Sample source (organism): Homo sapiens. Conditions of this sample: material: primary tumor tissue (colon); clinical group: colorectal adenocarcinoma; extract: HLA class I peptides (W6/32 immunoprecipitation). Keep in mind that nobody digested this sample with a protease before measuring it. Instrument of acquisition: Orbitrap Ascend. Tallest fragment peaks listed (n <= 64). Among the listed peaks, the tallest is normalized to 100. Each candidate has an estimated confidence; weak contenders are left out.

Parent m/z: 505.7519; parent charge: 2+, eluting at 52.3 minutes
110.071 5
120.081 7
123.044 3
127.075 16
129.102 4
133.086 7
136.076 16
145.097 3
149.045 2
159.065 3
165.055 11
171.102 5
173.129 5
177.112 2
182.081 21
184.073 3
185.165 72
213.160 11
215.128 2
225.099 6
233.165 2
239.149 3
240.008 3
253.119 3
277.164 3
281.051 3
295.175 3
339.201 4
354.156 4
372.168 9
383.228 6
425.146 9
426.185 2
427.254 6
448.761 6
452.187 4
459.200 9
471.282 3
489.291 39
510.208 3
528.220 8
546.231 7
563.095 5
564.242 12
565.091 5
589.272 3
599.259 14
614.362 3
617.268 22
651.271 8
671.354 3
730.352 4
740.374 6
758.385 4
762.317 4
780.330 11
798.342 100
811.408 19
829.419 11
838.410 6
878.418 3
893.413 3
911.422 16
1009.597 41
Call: VIFSHSSAY
Posterior probability: 0.99
Molecular formula: C47H67N11O14; Calculated mass: 1009.4869 Da; Intensity explained: 56%; Bond coverage: 7 of 8; Protein's organism: Homo sapiens; Stretches of unproven order: H5-S6
Annotation: 182.081 = y(1), 253.119 = y(2), 564.242 = y(5), 651.271 = y(6), 798.342 = y(7), 911.422 = y(8), 213.160 = b(2), 671.354 = b(6), 758.385 = b(7), 829.419 = b(8), 546.231 = y(5)-H2O, 780.330 = y(7)-H2O, 893.413 = y(8)-H2O, 740.374 = b(7)-H2O, 811.408 = b(8)-H2O, 185.165 = a(2), 225.099 = SH internal, 354.156 = FSH-H2O internal, 372.168 = FSH internal, 459.200 = FSHS internal, 110.071 = imm H, 120.081 = imm F, 136.076 = imm Y